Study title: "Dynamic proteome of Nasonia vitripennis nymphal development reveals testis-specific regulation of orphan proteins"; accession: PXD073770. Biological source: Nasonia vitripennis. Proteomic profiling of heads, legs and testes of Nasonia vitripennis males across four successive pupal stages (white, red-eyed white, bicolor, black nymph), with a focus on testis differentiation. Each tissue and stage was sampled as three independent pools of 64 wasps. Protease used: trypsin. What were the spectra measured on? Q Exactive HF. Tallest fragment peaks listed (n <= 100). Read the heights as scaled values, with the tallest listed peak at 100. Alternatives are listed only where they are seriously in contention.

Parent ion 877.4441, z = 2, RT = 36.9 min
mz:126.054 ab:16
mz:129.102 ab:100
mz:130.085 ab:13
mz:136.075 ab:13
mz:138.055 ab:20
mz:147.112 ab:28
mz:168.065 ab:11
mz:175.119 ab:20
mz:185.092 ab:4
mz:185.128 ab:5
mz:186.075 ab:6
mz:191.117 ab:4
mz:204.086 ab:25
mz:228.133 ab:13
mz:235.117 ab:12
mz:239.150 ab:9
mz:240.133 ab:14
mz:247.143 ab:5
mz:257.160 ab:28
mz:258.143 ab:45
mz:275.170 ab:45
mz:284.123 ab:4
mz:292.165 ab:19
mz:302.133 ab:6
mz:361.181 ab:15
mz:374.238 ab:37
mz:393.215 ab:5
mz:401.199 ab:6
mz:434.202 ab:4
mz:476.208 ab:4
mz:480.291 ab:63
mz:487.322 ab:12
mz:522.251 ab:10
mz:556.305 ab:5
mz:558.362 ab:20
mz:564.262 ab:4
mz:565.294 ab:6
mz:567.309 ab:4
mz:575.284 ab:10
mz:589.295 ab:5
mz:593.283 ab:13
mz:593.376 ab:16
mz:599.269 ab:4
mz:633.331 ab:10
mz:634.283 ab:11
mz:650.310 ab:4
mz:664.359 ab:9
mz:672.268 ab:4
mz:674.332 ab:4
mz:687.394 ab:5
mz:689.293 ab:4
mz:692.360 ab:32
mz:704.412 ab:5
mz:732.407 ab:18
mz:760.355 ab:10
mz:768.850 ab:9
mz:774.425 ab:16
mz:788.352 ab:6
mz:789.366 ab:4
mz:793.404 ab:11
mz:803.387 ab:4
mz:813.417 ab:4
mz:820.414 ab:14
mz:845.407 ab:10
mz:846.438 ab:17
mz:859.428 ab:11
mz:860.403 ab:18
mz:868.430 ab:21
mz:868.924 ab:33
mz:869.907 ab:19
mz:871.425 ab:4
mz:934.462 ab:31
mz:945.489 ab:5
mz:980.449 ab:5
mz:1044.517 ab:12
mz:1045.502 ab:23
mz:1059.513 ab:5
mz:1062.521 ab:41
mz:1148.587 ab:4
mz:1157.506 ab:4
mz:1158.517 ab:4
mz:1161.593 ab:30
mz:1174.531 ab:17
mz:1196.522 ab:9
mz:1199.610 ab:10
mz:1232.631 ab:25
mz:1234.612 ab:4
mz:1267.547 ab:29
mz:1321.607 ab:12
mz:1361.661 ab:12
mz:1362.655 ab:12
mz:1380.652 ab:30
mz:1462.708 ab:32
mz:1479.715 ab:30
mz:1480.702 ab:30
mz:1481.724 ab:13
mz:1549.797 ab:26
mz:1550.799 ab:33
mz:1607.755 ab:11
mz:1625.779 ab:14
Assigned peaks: [(147.112, "y(1) +K"), (275.170, "y(2) +Q"), (374.238, "y(3) +V"), (487.322, "y(4) +L"), (558.362, "y(5) +A"), (687.394, "y(6) +E"), (774.425, "y(7) +S"), (934.462, "y(8) +C(+57.02)"), (1062.521, "y(9) +Q"), (1161.593, "y(10) +V"), (1232.631, "y(11) +A"), (1361.661, "y(12) +E"), (1462.708, "y(13) +T"), (1625.779, "y(14) +Y"), (292.165, "b(2) +KY"), (393.215, "b(3) +T"), (522.251, "b(4) +E"), (593.283, "b(5) +A"), (692.360, "b(6) +V"), (820.414, "b(7) +Q"), (980.449, "b(8) +C(+57.02)"), (1196.522, "b(10) +SE"), (1267.547, "b(11) +A"), (634.283, "b(11)++"), (1380.652, "b(12) +L"), (1479.715, "b(13) +V"), (1607.755, "b(14) +Q"), (129.102, "y(1)-H2O"), (130.085, "y(1)-NH3"), (257.160, "y(2)-H2O"), (258.143, "y(2)-NH3"), (1044.517, "y(9)-H2O"), (1045.502, "y(9)-NH3"), (575.284, "b(5)-H2O"), (803.387, "b(7)-NH3"), (1362.655, "b(12)-H2O"), (565.294, "a(5)"), (664.359, "a(6)"), (868.430, "precursor-H2O++"), (868.924, "precursor-NH3++"), (185.128, "int(AL)"), (228.133, "int(VQ)"), (284.123, "int(TEA-H2O)"), (302.133, "int(TEA)"), (401.199, "int(TEAV)"), (136.075, "imm(Y)")]
Putative IDs:
1. KYTEAVQC(+57.02)SEALVQK, 99%
Formula: C75H124N20O26S | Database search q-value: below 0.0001 | Observed mass: 1752.874 Da
Another precursor seems to contribute: AFNTFDNGNGKIDGER, charge 2, m/z 877.91; its peaks: y(1) 175.119, y(3) 361.181, b(4) 434.202, y(4) 476.208, y(5) 589.295, y(10) 1059.513, y(12) 1321.607